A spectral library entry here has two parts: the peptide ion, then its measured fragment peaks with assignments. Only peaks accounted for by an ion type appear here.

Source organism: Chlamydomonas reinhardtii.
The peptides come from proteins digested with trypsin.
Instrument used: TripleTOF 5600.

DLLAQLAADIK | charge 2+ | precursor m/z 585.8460
229.120, 100 = b2+; 260.197, 33 = y2+; 313.187, 67 = int. LAQ; 342.199, 33 = b3+;
446.256, 67 = y4+; 517.304, 67 = y5+; 741.423, 33 = y7-NH3+; 758.435, 33 = y7+;
829.490, 100 = y8+
Probability: 99%